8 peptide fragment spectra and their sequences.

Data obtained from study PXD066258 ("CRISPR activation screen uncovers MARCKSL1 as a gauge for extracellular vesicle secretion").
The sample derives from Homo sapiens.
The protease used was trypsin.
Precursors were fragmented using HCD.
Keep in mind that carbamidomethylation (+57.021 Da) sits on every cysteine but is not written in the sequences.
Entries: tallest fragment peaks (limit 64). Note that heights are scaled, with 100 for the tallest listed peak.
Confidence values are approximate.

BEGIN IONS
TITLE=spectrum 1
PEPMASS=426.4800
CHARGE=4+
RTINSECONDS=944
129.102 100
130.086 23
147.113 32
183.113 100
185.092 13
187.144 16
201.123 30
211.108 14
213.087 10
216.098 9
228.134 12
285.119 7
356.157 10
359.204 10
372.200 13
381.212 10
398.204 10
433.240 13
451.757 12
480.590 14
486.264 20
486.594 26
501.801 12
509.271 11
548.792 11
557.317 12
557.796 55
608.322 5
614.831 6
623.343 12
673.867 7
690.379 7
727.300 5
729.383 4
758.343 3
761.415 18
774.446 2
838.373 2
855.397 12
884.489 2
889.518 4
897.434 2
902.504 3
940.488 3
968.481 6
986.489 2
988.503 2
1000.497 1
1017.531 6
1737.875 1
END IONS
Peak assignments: 147.113: y1 | 433.240: y4 | 690.379: y6 | 761.415: y7 | 381.212: y7++ | 889.518: y8 | 501.801: y9++ | 623.343: y11++ | 673.867: y12++ | 129.102: y1-H2O | 130.086: y1-NH3 | 557.317: y10-H2O++ | 614.831: y11-NH3++ | 729.383: y13-NH3++ | 211.108: b2-H2O | 201.123: a2
Top candidate: EVQTNELKAEKASQK - 0.99
Intensity explained: 42%
Measured neutral mass: 1701.891 Da
Stretches of unproven order: E1-Q3, N5-E6, E10-K11, A12-Q14

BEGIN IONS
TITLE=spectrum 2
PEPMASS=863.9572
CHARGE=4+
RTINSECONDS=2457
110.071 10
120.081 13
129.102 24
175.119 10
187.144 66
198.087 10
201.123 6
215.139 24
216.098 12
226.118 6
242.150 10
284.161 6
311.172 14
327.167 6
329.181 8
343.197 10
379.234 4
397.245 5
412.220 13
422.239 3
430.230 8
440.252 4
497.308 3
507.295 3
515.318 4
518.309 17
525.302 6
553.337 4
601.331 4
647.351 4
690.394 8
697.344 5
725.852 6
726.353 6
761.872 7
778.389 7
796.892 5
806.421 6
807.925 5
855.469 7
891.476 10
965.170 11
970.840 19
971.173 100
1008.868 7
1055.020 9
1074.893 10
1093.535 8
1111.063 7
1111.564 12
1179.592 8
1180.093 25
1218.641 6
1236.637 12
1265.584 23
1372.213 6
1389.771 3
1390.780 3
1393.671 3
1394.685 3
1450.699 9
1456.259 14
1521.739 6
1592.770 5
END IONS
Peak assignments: 175.119: y1 | 518.309: y4 | 647.351: y5 | 778.389: y6 | 891.476: y7 | 1093.535: y9 | 1265.584: y11 | 1393.671: y12 | 697.344: y12++ | 1450.699: y13 | 725.852: y13++ | 1521.739: y14 | 1592.770: y15 | 796.892: y15++ | 1111.063: y21++ | 1179.592: y22++ | 970.840: y28+++ | 215.139: b2 | 343.197: b3 | 430.230: b4 | 412.220: b4-H2O | 525.302: b5-H2O | 187.144: a2 | 198.087: int. QS-H2O | 201.123: int. SL | 216.098: int. QS | 226.118: int. PAG | 242.150: int. LQ | 311.172: int. LQS-H2O | 327.167: int. PAGT | 329.181: int. LQS | 440.252: int. PAGTL | 553.337: int. PAGTLL | 110.071: imm H | 120.081: imm F | 726.353: y13++ iso1 | 1111.564: y21++ iso1 | 1394.685: y12 iso1
Top candidate: TLQSLPAGTLLHLELSSVAAGKGDSDLMEPVFR - 0.99
Intensity explained: 58%
Measured neutral mass: 3451.800 Da
Stretches of unproven order: T1-L2, P6-L11, L13-V18, G23-D24, S25-D26, P30-F32

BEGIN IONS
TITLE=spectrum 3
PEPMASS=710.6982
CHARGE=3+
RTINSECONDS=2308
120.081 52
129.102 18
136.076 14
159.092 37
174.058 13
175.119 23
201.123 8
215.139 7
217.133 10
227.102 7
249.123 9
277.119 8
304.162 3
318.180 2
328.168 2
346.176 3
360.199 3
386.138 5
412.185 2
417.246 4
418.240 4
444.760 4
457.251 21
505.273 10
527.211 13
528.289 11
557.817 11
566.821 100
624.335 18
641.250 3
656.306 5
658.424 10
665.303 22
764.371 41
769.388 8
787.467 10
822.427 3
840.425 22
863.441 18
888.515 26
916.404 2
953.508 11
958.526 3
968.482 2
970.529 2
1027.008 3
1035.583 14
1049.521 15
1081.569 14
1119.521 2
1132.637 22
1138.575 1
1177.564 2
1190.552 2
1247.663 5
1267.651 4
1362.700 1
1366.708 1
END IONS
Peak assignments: 175.119: y1 | 418.240: y4 | 505.273: y5 | 665.303: y6 | 764.371: y7 | 863.441: y8 | 1049.521: y9 | 656.306: b5 | 769.388: b6 | 840.425: b7 | 953.508: b8 | 1081.569: b9 | 1267.651: b10 | 1366.708: b11 | 120.081: imm F | 159.092: imm W
Top candidate: LFHEELALQWVVCSGSVR - 0.99
Intensity explained: 41%
Measured neutral mass: 2129.073 Da
Stretches of unproven order: L1-E5, G15-V17

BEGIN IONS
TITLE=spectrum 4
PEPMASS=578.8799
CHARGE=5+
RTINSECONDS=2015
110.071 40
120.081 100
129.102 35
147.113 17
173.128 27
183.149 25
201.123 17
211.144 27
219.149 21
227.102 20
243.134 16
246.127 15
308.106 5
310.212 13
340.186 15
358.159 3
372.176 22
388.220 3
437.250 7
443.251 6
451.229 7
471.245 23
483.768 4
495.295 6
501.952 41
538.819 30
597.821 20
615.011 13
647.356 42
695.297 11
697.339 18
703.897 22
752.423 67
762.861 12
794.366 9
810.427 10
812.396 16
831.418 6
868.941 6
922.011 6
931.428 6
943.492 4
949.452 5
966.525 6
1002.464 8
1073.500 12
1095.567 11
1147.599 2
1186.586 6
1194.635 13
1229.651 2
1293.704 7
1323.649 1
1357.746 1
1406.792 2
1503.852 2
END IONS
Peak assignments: 451.229: y3 | 695.297: y5 | 794.366: y6 | 931.428: y7 | 1002.464: y8 | 1073.500: y9 | 1186.586: y10 | 1323.649: y11 | 762.861: y13++ | 812.396: y14++ | 868.941: y15++ | 219.149: a2 | 110.071: imm H | 120.081: imm F
Top candidate: FVFHNTTFCIVNSHLAAHVEDFER - 0.90
Intensity explained: 28%
Measured neutral mass: 2889.363 Da
Stretches of unproven order: F1-C9, N12-S13, E20-D21, F22-R24

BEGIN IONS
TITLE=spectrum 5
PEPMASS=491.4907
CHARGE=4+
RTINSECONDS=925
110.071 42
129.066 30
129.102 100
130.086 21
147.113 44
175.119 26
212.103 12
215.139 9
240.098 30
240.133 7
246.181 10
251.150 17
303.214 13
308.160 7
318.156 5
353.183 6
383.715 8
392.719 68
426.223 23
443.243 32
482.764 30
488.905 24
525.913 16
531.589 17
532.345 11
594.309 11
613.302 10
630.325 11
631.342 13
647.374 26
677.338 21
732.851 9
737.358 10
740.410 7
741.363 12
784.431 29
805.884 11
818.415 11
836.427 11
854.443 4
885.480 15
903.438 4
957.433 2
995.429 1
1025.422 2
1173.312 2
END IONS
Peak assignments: 175.119: y1 | 303.214: y2 | 613.302: y9++ | 677.338: y10++ | 741.363: y11++ | 805.884: y12++ | 240.098: b2 | 353.183: b3 | 732.851: y11-NH3++ | 212.103: a2 | 110.071: imm H
Top candidate: (pyro)-QQLEQQQRENEEHKR - 0.99
Intensity explained: 23%
Measured neutral mass: 1961.934 Da
Stretches of unproven order: Q1-Q2, Q7-H13

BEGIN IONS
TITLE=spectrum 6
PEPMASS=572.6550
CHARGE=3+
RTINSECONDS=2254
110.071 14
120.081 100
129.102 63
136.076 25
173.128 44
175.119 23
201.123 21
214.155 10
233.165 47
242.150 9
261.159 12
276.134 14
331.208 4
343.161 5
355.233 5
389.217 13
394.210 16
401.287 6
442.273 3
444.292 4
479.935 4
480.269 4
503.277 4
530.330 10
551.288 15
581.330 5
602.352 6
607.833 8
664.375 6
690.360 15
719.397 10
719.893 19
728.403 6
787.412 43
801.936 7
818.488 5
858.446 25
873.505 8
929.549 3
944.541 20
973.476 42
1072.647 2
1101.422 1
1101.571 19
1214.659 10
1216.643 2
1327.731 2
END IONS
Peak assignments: 175.119: y1 | 401.287: y3 | 530.330: y4 | 690.360: y5 | 787.412: y6 | 394.210: y6++ | 858.446: y7 | 973.476: y8 | 1101.571: y9 | 551.288: y9++ | 1214.659: y10 | 607.833: y10++ | 1327.731: y11 | 664.375: y11++ | 728.403: y12++ | 801.936: y13++ | 261.159: b2 | 389.217: b3 | 929.549: b8 | 719.397: y12-H2O++ | 719.893: y12-NH3++ | 233.165: a2 | 214.155: int. QL-CO | 242.150: int. QL | 276.134: int. FQ | 355.233: int. QLL | 120.081: imm F
Top candidate: LFQLLKDAPCELLR - 0.99
Intensity explained: 67%
Measured neutral mass: 1714.943 Da
Stretches of unproven order: none

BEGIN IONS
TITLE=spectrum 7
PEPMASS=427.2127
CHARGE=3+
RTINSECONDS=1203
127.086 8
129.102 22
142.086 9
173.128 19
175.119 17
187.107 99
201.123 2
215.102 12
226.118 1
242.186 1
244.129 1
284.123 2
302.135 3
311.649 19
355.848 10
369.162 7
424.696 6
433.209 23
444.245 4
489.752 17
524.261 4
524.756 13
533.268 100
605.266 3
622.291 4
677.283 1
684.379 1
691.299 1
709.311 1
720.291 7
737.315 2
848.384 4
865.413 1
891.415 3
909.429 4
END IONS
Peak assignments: 175.119: y1 | 622.291: y4 | 311.649: y4++ | 737.315: y5 | 369.162: y5++ | 865.413: y6 | 433.209: y6++ | 489.752: y7++ | 533.268: y8++ | 355.848: y8+++ | 215.102: b2 | 302.135: b3 | 605.266: y4-NH3 | 720.291: y5-NH3 | 848.384: y6-NH3 | 424.696: y6-NH3++ | 524.261: y8-H2O++ | 524.756: y8-NH3++ | 284.123: b3-H2O | 187.107: a2 | 173.128: int. SL-CO | 201.123: int. SL | 242.186: int. LK | 244.129: int. KD | 444.245: int. SLKD
Top candidate: DVSLKDCMRR - 0.99
Intensity explained: 88%
Measured neutral mass: 1278.616 Da
Stretches of unproven order: D1-V2, C7-R9

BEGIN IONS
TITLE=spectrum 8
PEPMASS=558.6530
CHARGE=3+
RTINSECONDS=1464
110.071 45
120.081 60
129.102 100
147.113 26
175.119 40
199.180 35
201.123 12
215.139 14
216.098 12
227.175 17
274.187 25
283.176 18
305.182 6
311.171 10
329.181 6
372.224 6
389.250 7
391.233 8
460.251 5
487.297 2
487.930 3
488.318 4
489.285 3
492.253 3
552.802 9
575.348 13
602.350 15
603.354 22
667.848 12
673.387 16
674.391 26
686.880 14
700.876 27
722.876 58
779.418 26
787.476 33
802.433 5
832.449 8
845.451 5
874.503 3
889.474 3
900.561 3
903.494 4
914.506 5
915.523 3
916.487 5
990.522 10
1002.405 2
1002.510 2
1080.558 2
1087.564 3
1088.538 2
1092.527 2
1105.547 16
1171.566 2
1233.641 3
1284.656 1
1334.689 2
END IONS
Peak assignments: 175.119: y1 | 389.250: y3 | 488.318: y4 | 575.348: y5 | 832.449: y7 | 903.494: y8 | 990.522: y9 | 1105.547: y10 | 1233.641: y11 | 1334.689: y12 | 667.848: y12++ | 227.175: b2 | 372.224: y3-NH3 | 199.180: a2
Top candidate: ILITKDSAQESVITR - 0.99
Intensity explained: 21%
Measured neutral mass: 1672.937 Da
Stretches of unproven order: Q9-E10, I13-T14